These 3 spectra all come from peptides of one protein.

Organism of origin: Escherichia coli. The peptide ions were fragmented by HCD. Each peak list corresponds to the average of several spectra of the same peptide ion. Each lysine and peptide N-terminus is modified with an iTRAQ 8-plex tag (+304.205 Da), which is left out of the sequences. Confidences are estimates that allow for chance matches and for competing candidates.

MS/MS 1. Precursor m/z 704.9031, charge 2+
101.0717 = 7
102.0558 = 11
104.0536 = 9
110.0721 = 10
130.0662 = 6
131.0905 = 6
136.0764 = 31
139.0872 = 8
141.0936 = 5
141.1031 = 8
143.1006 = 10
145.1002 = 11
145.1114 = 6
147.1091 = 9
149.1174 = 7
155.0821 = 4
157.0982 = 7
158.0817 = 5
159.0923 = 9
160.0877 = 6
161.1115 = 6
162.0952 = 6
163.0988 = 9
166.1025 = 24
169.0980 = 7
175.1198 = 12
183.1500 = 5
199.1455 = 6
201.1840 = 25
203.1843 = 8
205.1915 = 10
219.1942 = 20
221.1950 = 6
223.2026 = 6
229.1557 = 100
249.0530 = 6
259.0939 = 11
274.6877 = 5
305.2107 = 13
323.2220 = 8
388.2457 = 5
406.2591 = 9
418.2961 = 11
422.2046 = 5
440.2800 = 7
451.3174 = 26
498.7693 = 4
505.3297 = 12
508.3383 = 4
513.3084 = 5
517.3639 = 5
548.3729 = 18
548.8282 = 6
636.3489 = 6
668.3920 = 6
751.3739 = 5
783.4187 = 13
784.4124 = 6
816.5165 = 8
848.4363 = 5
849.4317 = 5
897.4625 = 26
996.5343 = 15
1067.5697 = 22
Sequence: TVYDNVAIPL
Assignment confidence: near certain, 99%
Fragment assignments: {"136.0764": "imm(Y)", "229.1557": "y2", "305.2107": "cleaved tag", "406.2591": "b1", "505.3297": "b2", "668.3920": "b3", "783.4187": "b4", "784.4124": "b4 isotope", "897.4625": "b5", "996.5343": "b6", "1067.5697": "b7"}

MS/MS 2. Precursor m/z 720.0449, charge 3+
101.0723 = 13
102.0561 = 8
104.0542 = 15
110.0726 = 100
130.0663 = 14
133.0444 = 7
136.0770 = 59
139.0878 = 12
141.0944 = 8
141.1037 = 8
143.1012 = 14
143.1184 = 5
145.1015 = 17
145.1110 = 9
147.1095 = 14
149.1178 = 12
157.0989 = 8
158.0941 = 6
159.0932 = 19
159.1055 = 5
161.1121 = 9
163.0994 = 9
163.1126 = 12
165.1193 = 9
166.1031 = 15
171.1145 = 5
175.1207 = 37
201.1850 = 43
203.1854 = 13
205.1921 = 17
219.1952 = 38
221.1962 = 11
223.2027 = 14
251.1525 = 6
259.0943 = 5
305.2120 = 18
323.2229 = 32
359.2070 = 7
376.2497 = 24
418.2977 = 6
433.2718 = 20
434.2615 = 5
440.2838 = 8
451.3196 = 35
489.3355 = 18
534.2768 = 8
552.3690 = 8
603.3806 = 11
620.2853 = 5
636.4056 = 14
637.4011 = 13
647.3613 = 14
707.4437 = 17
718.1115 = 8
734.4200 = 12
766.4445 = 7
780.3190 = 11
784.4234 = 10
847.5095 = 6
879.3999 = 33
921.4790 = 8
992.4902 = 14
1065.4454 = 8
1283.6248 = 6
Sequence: QIGMIFQDHHLLMDR
Assignment confidence: near certain, 99%
Fragment assignments: {"101.0723": "imm(Q)", "104.0542": "imm(M)", "110.0726": "imm(H)", "158.0941": "y1-NH3", "175.1207": "y1", "305.2120": "cleaved tag", "433.2718": "b1", "534.2768": "y4", "603.3806": "b3", "647.3613": "y5", "734.4200": "b4", "784.4234": "y6", "847.5095": "b5", "921.4790": "y7"}

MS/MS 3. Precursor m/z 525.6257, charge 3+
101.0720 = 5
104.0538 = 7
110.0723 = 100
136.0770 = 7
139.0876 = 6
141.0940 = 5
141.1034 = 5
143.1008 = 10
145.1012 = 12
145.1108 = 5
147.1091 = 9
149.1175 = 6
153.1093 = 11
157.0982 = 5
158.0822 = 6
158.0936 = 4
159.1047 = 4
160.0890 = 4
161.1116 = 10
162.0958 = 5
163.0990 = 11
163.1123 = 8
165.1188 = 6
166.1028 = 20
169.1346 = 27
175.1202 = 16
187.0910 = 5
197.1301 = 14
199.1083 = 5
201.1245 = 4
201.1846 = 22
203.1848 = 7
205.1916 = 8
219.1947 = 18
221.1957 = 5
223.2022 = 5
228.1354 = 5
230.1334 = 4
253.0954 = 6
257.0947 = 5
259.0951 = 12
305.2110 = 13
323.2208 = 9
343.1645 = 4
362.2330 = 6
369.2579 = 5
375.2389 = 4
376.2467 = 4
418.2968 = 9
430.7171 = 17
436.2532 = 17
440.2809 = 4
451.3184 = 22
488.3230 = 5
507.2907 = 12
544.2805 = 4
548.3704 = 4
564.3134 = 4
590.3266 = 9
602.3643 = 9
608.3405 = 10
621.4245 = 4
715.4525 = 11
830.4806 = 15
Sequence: MATHDINLISR
Assignment confidence: near certain, 99%
Fragment assignments: {"104.0538": "imm(M)", "110.0723": "imm(H)", "158.0936": "y1-NH3", "175.1202": "y1", "305.2110": "cleaved tag", "343.1645": "int DIN", "375.2389": "y3", "430.7171": "b5++", "436.2532": "b1", "488.3230": "y4", "507.2907": "b2", "544.2805": "b7++", "590.3266": "b3-H2O", "602.3643": "y5", "608.3405": "b3", "715.4525": "y6", "830.4806": "y7"}

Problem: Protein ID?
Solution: Cell division ATP-binding protein FtsE (ftsE, P0A9R7).

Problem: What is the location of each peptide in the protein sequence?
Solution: QIGMIFQDHHLLMDR (80-94), TVYDNVAIPL (95-104), MATHDINLISR (192-202).

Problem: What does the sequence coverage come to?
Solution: They account for 36 of the protein's 222 residues (16%).